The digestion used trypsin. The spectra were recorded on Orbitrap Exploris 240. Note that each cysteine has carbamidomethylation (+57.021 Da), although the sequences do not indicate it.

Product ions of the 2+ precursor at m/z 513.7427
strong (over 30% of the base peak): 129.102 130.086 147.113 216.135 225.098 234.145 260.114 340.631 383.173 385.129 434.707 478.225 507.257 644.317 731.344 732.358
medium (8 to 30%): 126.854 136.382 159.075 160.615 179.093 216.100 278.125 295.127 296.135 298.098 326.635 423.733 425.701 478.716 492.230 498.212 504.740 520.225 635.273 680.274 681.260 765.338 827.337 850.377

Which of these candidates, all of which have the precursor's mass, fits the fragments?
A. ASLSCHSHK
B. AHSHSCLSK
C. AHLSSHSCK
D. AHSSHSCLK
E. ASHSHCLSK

ASHSHCLSK, labeled E. Compare the matched b and y ions: 4 for A, 8 for B, 2 for C, 8 for D and 12 for E.

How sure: 99%
Peak identities: y1 = 147.113, y2 = 234.145, y4 = 507.257, y5 = 644.317, y6 = 731.344, y7(2+) = 434.707, y8(2+) = 478.225, b2 = 159.075, b3 = 296.135, b4 = 383.173, b5 = 520.225, b6(2+) = 340.631, y1-H2O = 129.102, y1-NH3 = 130.086, y2-H2O = 216.135, y7-H2O(2+) = 425.701, b3-H2O = 278.125, a5 = 492.230, parent-H2O(2+) = 504.740, SH internal = 225.098, HC internal = 298.098, SHC internal = 385.129, SHCL internal = 498.212